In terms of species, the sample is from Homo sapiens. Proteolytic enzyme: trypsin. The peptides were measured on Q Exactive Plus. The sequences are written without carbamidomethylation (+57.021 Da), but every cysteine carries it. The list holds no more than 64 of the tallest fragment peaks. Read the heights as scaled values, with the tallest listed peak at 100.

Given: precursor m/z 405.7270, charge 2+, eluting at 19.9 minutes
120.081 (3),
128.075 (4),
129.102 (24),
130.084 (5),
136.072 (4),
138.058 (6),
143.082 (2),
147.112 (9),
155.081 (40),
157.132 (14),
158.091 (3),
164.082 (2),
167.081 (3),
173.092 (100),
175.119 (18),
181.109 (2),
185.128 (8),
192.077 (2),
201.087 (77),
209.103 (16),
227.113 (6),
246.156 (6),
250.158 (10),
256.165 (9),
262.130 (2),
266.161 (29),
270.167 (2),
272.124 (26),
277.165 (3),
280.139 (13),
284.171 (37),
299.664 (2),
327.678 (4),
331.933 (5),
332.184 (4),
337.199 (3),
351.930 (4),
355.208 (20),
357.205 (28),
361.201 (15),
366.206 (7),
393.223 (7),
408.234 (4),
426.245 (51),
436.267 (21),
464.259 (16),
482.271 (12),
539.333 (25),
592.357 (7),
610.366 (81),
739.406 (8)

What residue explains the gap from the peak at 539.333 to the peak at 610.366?
The residue mass of alanine (A) is 71.037, which matches the gap of 71.033.

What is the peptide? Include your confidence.
AEAVGVHK 0.98

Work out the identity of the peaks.
129.10 is y1-H2O, 130.08 is y1-NH3, 147.11 is y1, 173.09 is a2, 201.09 is b2, 256.17 is internal VGV, 266.16 is y2-H2O, 270.17 is y5²⁺, 272.12 is b3, 284.17 is y2, 361.20 is y7-H2O²⁺, 393.22 is internal VGVH, 539.33 is y5, 610.37 is y6, 739.41 is y7